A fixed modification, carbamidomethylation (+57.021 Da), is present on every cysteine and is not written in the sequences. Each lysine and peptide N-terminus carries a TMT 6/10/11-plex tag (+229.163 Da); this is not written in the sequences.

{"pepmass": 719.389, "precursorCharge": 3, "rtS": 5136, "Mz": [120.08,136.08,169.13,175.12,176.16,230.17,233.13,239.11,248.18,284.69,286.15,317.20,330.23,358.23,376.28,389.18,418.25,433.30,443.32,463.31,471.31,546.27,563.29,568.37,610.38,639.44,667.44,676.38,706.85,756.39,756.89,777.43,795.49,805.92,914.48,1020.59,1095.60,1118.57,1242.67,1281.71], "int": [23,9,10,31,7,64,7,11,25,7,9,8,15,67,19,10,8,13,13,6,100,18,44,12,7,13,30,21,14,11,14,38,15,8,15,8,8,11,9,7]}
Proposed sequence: QLPVQQDGFHTLPYQR
Match probability: 99%
PTMs: only the fixed ones; Formula: C95[13C]4H151N26[15N]O27; Calculated mass: 2155.1377 Da; Bonds covered: 12 of 15; Observed mass: 2155.145 Da; Residues whose order the peaks leave open: Q6-D7, P13-Q15
Fragment matches:
120.08 imm. F
136.08 imm. Y
175.12 y1
230.17 tag ion
239.11 int. HT
286.15 y2-NH3
330.23 a1
358.23 b1
389.18 int. PYQ
443.32 a2
471.31 b2
546.27 y4-NH3
563.29 y4
568.37 b3
639.44 a4
667.44 b4
676.38 y5
777.43 y6
795.49 b5
914.48 y7
1095.60 b8
1118.57 y9
1242.67 b9

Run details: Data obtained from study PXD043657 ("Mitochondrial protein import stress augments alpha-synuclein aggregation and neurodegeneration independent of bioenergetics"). The material is from Mus musculus. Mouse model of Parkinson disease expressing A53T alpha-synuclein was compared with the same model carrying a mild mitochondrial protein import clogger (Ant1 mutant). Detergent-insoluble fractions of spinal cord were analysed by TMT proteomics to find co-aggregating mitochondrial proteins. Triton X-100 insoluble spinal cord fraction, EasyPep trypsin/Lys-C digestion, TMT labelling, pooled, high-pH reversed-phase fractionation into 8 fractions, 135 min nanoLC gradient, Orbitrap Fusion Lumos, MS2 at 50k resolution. Recorded for this sample: material: spinal cord, Triton X-100 insoluble fraction; extract: 0.5% Triton X-100 insoluble fraction. The digest was prepared with trypsin. The experiment used Orbitrap Fusion Lumos as its mass spectrometer.